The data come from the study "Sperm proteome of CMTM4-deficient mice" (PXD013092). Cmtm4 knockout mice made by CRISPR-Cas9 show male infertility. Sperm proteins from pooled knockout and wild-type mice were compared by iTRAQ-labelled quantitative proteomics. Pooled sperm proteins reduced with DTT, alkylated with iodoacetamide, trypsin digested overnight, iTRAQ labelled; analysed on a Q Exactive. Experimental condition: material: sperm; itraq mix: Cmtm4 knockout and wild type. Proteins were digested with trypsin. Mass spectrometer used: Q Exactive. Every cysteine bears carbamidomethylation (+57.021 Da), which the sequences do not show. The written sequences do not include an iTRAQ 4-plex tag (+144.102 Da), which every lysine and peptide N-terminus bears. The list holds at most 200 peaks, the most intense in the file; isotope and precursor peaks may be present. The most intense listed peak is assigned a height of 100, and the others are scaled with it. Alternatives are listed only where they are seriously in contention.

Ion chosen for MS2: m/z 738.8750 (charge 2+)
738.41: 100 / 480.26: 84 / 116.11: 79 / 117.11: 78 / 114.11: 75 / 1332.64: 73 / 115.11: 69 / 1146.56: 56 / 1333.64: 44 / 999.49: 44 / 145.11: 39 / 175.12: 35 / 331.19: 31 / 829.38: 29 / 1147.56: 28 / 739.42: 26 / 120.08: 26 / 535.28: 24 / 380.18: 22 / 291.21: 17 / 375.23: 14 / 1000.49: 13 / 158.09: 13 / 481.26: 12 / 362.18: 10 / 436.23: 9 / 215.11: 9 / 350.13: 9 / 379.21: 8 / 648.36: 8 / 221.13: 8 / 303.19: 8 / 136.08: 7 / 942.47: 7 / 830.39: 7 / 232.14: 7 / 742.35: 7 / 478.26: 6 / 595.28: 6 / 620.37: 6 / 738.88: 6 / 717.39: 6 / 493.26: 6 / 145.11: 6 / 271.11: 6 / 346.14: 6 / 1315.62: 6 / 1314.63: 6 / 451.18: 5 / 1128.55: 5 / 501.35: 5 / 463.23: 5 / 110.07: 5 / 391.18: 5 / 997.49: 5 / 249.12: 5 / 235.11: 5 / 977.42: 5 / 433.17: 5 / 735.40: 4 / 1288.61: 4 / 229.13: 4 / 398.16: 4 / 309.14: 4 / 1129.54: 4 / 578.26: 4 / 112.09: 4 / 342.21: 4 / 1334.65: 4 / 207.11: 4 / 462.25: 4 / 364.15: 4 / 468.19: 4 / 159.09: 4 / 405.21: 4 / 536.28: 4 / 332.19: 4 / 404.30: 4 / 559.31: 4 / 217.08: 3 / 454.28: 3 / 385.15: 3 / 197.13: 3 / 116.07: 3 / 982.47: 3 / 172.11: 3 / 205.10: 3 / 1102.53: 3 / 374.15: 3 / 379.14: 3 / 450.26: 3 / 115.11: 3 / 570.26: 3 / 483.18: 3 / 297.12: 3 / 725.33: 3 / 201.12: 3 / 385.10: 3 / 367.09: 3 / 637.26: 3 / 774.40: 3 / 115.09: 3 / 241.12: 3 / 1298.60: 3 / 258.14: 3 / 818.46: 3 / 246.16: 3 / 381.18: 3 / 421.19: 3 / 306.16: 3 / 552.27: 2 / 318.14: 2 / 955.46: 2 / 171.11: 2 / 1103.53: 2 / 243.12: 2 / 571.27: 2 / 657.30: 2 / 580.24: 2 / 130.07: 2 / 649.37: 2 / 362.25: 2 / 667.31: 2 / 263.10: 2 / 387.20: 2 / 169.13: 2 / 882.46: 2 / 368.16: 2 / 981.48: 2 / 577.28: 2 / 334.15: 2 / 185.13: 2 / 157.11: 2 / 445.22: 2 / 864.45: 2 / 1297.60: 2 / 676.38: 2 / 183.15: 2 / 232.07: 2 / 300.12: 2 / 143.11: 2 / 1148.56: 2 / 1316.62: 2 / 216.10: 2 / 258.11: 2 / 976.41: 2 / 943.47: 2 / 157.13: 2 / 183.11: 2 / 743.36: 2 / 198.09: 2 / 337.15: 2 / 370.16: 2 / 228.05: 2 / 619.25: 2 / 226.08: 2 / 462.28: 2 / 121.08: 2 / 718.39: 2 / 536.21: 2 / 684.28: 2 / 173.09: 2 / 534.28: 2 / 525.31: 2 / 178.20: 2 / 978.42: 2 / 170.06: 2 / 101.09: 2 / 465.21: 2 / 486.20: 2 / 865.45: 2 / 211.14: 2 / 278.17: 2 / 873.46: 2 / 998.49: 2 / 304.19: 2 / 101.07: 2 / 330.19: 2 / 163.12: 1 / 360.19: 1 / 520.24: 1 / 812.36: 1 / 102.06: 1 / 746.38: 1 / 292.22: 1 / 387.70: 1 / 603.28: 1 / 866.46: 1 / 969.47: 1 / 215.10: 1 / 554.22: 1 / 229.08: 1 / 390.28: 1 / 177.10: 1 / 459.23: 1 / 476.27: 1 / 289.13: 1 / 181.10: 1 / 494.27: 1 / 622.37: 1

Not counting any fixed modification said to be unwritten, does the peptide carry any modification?
Modifications to report: none.

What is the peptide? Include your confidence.
WFGISFDTFGR, probability 0.99

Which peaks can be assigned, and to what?
175.12 → y(1)
232.14 → y(2)
379.21 → y(3)
480.26 → y(4)
595.28 → y(5)
742.35 → y(6)
829.38 → y(7)
942.47 → y(8)
999.49 → y(9)
1146.56 → y(10)
331.19 → b(1)
478.26 → b(2)
535.28 → b(3)
648.36 → b(4)
735.40 → b(5)
882.46 → b(6)
997.49 → b(7)
157.11 → y(1)-H2O
158.09 → y(1)-NH3
215.11 → y(2)-NH3
362.18 → y(3)-NH3
462.25 → y(4)-H2O
463.23 → y(4)-NH3
577.28 → y(5)-H2O
578.26 → y(5)-NH3
725.33 → y(6)-NH3
812.36 → y(7)-NH3
981.48 → y(9)-H2O
982.47 → y(9)-NH3
1128.55 → y(10)-H2O
717.39 → b(5)-H2O
864.45 → b(6)-H2O
303.19 → a(1)
450.26 → a(2)
620.37 → a(4)
738.88 → precursor++
171.11 → internal GI
177.10 → internal FG-CO
183.11 → internal IS-H2O
201.12 → internal IS
205.10 → internal FG
207.11 → internal SF-CO
217.08 → internal DT
221.13 → internal TF-CO
235.11 → internal SF
249.12 → internal TF
258.14 → internal GIS
263.10 → internal FD
346.14 → internal FDT-H2O
350.13 → internal SFD
364.15 → internal FDT
405.21 → internal FGIS
451.18 → internal SFDT
112.09 → imm. R-NH3
120.08 → imm. F
159.09 → imm. W
145.11 → intact tag
114.11 → tag reporter
115.11 → tag reporter
115.11 → tag reporter
116.11 → tag reporter
117.11 → tag reporter
121.08 → imm. F isotope
332.19 → b(1) isotope
481.26 → y(4) isotope
536.28 → b(3) isotope
649.37 → b(4) isotope
718.39 → b(5)-H2O isotope
743.36 → y(6) isotope
830.39 → y(7) isotope
943.47 → y(8) isotope
998.49 → b(7) isotope
1000.49 → y(9) isotope
1147.56 → y(10) isotope
1148.56 → y(10) 2nd isotope